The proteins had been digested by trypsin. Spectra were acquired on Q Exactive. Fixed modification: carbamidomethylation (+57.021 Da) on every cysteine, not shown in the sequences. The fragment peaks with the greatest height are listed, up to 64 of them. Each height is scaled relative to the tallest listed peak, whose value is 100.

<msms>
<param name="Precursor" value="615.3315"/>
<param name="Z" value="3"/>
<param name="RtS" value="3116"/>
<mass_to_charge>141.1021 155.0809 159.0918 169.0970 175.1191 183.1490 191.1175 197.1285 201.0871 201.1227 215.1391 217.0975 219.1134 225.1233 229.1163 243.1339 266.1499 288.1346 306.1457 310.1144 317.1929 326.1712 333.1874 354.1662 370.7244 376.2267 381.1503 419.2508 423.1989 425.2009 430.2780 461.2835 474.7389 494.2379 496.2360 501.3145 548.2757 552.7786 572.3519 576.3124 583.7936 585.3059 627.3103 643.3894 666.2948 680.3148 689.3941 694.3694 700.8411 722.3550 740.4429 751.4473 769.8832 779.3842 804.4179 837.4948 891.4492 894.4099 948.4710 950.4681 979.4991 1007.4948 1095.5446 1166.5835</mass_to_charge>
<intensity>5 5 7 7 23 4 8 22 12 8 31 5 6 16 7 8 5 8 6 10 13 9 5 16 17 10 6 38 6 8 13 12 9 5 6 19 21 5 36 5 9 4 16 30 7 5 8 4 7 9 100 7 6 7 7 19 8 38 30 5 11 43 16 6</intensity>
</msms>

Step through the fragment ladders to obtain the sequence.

Precursor: m/z 615.3315; charge: 3+; neutral mass: 1842.973 Da.

y ladder as read from the C-terminus, with water plus a proton (19.018) as the base:
y1 175.1191: +156.1013 = R
y3 317.1929: +142.0738 = tentatively A + A
y4 430.2780: +113.0851 = L/I
y5 501.3145: +71.0365 = A
y6 572.3519: +71.0374 = A
y7 643.3894: +71.0375 = A
y8 740.4429: +97.0535 = P
y9 837.4948: +97.0519 = P
MH+ exceeds the last y ion by 1006.49, corresponding to a stretch that the mass alone does not identify

b series, read from the N-terminus, starting from a proton (1.007):
b2 229.1163: +228.1090 = tentatively D + L/I, or E + V, or M + P, order unknown
b 585.3059: +356.1896 = a stretch that the mass alone does not identify
b 779.3842: +194.0783 = tentatively G + H, order unknown
b 894.4099: +115.0257 = D
b 1007.4948: +113.0849 = L/I

What the steps support is <228.1090><356.1896><194.0783>DLPPAAAL<142.0738>R; they leave the rest open. L = Leu or Ile.

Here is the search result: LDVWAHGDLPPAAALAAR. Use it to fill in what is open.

LD weighs 228.111, for the gap of 228.1090.
VWA weighs 356.185, for the gap of 356.1896.
HG weighs 194.080, for the gap of 194.0783.
AA weighs 142.074, for the gap of 142.0738.
Calculated mass 1842.974 Da; observed 1842.973 Da.

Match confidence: high, 99%
Fragment matches:
mz,ion
141.10,int PA-CO
159.09,immonium W
169.10,int PA
175.12,y1
201.12,a2
229.12,b2
266.15,int PPA
310.11,int HGD
317.19,y3
326.17,int DLP
370.72,y8++
381.15,int AHGD
419.25,y9++
423.20,int HGDL
430.28,y4
501.31,y5
552.78,b10++
572.35,y6
585.31,b5
643.39,y7
740.44,y8
779.38,b7
837.49,y9
894.41,b8
979.50,a9
1007.49,b9
Probable co-eluting peptide: ELEAFSAFGSDLDKASR [z=3] - b2 243.13, y3 333.19, y4 461.28, y5 576.31, y6 689.39, y7 804.42, y8 891.45, y9 948.47, y10 1095.54, y11 1166.58